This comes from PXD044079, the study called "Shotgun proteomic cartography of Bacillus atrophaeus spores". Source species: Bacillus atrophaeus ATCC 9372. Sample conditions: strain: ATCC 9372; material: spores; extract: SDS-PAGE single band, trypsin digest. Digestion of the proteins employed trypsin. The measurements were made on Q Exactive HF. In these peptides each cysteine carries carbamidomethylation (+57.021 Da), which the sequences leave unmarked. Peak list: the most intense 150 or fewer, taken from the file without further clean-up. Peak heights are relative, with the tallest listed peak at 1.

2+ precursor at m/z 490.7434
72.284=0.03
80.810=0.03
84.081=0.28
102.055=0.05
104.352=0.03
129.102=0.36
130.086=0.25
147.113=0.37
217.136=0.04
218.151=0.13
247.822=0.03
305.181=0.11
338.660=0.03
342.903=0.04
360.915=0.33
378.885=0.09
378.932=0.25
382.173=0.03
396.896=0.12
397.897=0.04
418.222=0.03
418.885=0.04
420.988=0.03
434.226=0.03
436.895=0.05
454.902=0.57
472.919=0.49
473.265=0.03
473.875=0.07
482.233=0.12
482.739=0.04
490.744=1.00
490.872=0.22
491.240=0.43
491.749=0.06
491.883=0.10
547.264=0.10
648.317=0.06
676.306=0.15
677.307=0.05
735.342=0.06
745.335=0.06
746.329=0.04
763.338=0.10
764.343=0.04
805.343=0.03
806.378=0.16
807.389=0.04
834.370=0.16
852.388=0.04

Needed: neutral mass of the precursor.
979.472 Da, found by subtracting 1.00728 from the m/z and multiplying the difference by 2.

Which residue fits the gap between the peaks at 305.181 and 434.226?
Taking the difference yields 129.045, in agreement with glutamate (E), residue mass 129.043.

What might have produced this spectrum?
RFNEESAK - confident, 99%

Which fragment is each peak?
immonium K-NH3 = 84.081; immonium E = 102.055; y1-H2O = 129.102; y1-NH3 = 130.086; y1 = 147.113; y2 = 218.151; y3 = 305.181; b5++ = 338.660; b6++ = 382.173; b3 = 418.222; y4 = 434.226; prec-NH3++ = 482.233; prec-NH3++ M+1 = 482.739; prec++ = 490.744; b4 = 547.264; b5 = 676.306; b5 M+1 = 677.307; a6 = 735.342; b6-H2O = 745.335; b6 = 763.338; b6 M+1 = 764.343; y7-H2O = 806.378; b7 = 834.370

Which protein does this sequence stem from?
Thiol peroxidase (tpx, A0ABM5M002), residues 66 to 73.

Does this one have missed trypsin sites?
The enzyme failed to cut after R1, giving a count of 1.

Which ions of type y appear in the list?
y1, y2, y3 and y4.